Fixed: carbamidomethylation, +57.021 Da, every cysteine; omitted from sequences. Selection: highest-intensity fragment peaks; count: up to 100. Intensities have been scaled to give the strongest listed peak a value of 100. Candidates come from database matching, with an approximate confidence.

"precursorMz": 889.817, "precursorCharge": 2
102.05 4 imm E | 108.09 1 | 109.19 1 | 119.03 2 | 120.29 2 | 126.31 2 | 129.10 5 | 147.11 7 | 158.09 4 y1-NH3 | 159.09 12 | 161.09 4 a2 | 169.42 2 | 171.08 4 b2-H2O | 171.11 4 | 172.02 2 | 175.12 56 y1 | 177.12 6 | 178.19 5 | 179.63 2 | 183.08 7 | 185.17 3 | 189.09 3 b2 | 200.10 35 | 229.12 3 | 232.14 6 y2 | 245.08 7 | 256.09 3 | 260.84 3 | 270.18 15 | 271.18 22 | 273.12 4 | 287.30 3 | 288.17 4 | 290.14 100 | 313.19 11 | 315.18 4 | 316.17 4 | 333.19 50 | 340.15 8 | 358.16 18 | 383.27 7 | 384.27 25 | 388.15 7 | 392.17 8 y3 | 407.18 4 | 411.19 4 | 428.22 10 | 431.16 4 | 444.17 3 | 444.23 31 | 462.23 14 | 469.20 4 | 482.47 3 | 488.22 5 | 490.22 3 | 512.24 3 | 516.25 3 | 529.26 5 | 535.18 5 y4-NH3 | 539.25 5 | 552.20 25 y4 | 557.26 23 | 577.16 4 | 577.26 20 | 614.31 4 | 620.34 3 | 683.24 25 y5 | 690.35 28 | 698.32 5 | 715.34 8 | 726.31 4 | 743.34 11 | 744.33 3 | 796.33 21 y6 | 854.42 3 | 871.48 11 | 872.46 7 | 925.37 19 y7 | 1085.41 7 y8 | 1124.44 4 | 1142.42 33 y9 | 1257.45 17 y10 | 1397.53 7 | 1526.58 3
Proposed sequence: TSEGM[Oxidation]DGCELMCCGR
Probability correct: 0.99
Mods: oxidation on M5
Cleavages seen: 11 of 14
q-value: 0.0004
Residues whose order the peaks leave open: T1-S2, E3-M5

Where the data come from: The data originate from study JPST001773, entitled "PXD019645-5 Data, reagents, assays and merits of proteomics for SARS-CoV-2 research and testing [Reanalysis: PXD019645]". Cleavage enzyme: trypsin. Instrument for these spectra: Orbitrap Fusion Lumos.